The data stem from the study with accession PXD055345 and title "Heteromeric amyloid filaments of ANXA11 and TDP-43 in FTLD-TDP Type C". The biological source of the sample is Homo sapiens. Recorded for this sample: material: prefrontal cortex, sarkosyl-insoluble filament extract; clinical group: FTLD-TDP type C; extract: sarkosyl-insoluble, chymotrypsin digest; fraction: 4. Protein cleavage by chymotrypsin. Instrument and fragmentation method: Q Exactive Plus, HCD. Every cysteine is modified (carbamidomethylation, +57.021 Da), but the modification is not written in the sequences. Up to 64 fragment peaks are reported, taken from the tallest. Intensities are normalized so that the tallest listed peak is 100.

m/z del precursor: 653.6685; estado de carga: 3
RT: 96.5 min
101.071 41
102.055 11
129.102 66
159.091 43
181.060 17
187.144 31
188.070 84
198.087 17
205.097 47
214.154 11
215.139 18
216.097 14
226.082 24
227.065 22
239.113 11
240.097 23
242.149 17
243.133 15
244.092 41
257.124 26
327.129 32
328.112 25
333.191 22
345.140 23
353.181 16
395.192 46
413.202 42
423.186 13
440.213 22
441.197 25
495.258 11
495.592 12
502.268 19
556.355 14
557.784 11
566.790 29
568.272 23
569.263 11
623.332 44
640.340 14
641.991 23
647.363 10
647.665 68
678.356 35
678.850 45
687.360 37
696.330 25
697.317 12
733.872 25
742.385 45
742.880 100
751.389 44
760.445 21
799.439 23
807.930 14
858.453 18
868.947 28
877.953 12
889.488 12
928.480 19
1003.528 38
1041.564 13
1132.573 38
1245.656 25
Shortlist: {"QDTIQQLENELRGTKW": "secure, 99%"}
Mods: none; Molecular formula: C84H135N25O29; Calculated monoisotopic mass: 1957.9858 Da; Precursor error: -1.1 ppm; Explained intensity: 72%; Bond coverage: 12 of 15; Protein's organism: Homo sapiens; Stretches of unproven order: Q1-D2, R12-T14
Marked peaks:
- y12-NH3++, 742.880
- p-H2O+++, 647.665
- y1, 205.097
- y11-NH3++, 678.850
- y12-H2O++, 742.385
- y12++, 751.389
- y10++, 623.332
- immonium W, 159.091
- a1, 101.071
- b2, 244.092
- y8, 1003.528
- y9, 1132.573
- y11++, 687.360
- y11-H2O++, 678.356
- b3-H2O, 327.129
- int TI-CO, 187.144
- y9++, 566.790
- b15-H2O++, 868.947
- int QQ, 257.124
- y10, 1245.656
- b4-NH3, 441.197
- b3-NH3, 328.112
- b6-H2O, 696.330
- b2-H2O, 226.082
- b5-H2O, 568.272
- b3, 345.140
- b4-H2O, 440.213
- b2-NH3, 227.065
- y2, 333.191
- y6, 760.445
- y8++, 502.268
- int TI, 215.139
- y14++, 858.453
- int IQ, 242.149
- int LE, 243.133
- y13++, 807.930
- a2, 216.097
- b6-NH3, 697.317
- y7, 889.488
- b15++, 877.953
- immonium E, 102.055
- y9-H2O++, 557.784
- int IQ-CO, 214.154
- y5, 647.363